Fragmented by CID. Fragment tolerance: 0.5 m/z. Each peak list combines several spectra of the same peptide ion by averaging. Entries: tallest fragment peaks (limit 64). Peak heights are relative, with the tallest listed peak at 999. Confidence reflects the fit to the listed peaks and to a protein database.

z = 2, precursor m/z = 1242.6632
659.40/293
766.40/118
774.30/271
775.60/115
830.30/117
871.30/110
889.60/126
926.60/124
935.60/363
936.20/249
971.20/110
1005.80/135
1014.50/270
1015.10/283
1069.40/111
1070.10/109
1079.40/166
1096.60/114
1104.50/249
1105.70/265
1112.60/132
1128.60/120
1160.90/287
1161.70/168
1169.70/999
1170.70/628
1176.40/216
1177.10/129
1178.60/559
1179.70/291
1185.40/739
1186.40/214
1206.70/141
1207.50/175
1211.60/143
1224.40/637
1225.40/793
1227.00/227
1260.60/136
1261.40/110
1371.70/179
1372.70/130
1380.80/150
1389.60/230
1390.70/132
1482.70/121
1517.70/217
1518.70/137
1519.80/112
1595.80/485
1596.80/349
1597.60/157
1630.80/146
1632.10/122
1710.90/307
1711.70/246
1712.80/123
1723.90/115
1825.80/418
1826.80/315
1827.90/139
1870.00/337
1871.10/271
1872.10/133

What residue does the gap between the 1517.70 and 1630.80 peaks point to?
The interval measures 113.10 and matches leucine or isoleucine (L/I), residue mass 113.08.

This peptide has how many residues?
Length: 24 residues.

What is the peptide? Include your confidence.
DLVESAPAALKEGVSKDDAEALKK (near certain)

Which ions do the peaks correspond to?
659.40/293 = y6
766.40/118 = ?
774.30/271 = y7
775.60/115 = ?
830.30/117 = ?
871.30/110 = y8-H2O
889.60/126 = y8
926.60/124 = ?
935.60/363 = y18(2+)
936.20/249 = ?
971.20/110 = y19(2+)
1005.80/135 = ?
1014.50/270 = y20(2+)
1015.10/283 = ?
1069.40/111 = ?
1070.10/109 = ?
1079.40/166 = ?
1096.60/114 = ?
1104.50/249 = y10
1105.70/265 = b22(2+)
1112.60/132 = ?
1128.60/120 = y22(2+)
1160.90/287 = ?
1161.70/168 = ?
1169.70/999 = b23(2+)
1170.70/628 = ?
1176.40/216 = ?
1177.10/129 = ?
1178.60/559 = ?
1179.70/291 = ?
1185.40/739 = y23(2+)
1186.40/214 = ?
1206.70/141 = b12-H2O
1207.50/175 = b12-NH3
1211.60/143 = ?
1224.40/637 = b12
1225.40/793 = ?
1227.00/227 = ?
1260.60/136 = y12
1261.40/110 = y12 iso1
1371.70/179 = y13-H2O
1372.70/130 = y13-H2O iso1
1380.80/150 = b14
1389.60/230 = y13
1390.70/132 = y13 iso1
1482.70/121 = ?
1517.70/217 = y14
1518.70/137 = y14 iso1
1519.80/112 = ?
1595.80/485 = b16
1596.80/349 = b16 iso1
1597.60/157 = ?
1630.80/146 = y15
1632.10/122 = ?
1710.90/307 = b17
1711.70/246 = ?
1712.80/123 = ?
1723.90/115 = ?
1825.80/418 = b18
1826.80/315 = b18 iso1
1827.90/139 = ?
1870.00/337 = y18
1871.10/271 = y18 iso1
1872.10/133 = ?

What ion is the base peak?
You are looking at b23(2+) at m/z 1169.70, which corresponds to the first 23 residues (DLVESAPAALKEGVSKDDAEALK), charge 2+.

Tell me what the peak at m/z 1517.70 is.
m/z: 1517.70 | Ion: y14 | Description: the last 14 residues (KEGVSKDDAEALKK), charge 1+